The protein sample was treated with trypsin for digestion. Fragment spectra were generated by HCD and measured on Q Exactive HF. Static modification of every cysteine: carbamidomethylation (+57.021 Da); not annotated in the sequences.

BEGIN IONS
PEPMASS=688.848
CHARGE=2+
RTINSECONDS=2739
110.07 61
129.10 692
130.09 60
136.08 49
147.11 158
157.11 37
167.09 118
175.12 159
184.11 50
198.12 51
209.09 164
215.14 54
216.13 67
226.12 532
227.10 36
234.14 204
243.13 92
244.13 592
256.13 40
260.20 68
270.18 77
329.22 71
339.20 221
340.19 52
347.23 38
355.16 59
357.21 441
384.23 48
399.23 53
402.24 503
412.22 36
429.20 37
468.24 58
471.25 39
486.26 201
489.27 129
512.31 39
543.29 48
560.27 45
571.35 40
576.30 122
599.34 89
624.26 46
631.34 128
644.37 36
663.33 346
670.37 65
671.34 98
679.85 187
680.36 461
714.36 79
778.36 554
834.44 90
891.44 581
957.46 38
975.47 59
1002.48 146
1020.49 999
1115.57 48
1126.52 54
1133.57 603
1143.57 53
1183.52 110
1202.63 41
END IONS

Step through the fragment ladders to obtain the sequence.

The precursor at m/z 688.848 with charge 2+ has a neutral mass of 1375.681 Da.

y series, C-terminal residue first, counted from water plus a proton (19.018):
y1 147.11: +128.09 = K
y2 234.14: +87.03 = S
y4 402.24: +168.10 = a gap that may be A + P (this step gives no order)
y5 489.27: +87.03 = S
y6 576.30: +87.03 = S
y7 663.33: +87.03 = S
y8 778.36: +115.03 = D
y9 891.44: +113.08 = L/I
y10 1020.49: +129.05 = E
y11 1133.57: +113.08 = L/I
From the last y ion up to MH+: 243.12 = a gap that may be D + K, or G + W, or R + S (this step gives no order)

b ions in order from the N-terminus, measured from a proton (1.007):
b2 244.13: +243.12 = a gap that may be D + K, or R + S (this step gives no order)
b3 357.21: +113.08 = L/I
b4 486.26: +129.05 = E
b5 599.34: +113.08 = L/I
b6 714.36: +115.02 = D
b ion 975.47: +261.11 = a gap that may be F + N (this step gives no order)

So far the sequence reads (243.12 Da)LELDSSS(168.10 Da)SK, with masses in place of the unread parts. L is written for L/I.

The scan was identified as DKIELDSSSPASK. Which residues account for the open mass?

DK accounts for the 243.12 gap (calc. 243.122).
PA accounts for the 168.10 gap (calc. 168.090).
Its calculated mass is 1375.683 Da, and the precursor gives 1375.681.

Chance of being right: 99%
Fragment annotation:
* 129.10 = y1-H2O
* 130.09 = y1-NH3
* 147.11 = y1
* 215.14 = internal-IE-CO
* 216.13 = a2
* 226.12 = b2-H2O
* 227.10 = b2-NH3
* 234.14 = y2
* 243.13 = internal-IE
* 244.13 = b2
* 256.13 = internal-SPA
* 329.22 = a3
* 339.20 = b3-H2O
* 357.21 = b3
* 384.23 = y4-H2O
* 402.24 = y4
* 468.24 = b4-H2O
* 471.25 = y5-H2O
* 486.26 = b4
* 489.27 = y5
* 571.35 = a5
* 576.30 = y6
* 599.34 = b5
* 631.34 = y12(2+)
* 663.33 = y7
* 679.85 = prec-H2O(2+)
* 714.36 = b6
* 778.36 = y8
* 891.44 = y9
* 957.46 = b9-H2O
* 975.47 = b9
* 1002.48 = y10-H2O
* 1020.49 = y10
* 1115.57 = y11-H2O
* 1126.52 = b11-NH3
* 1133.57 = y11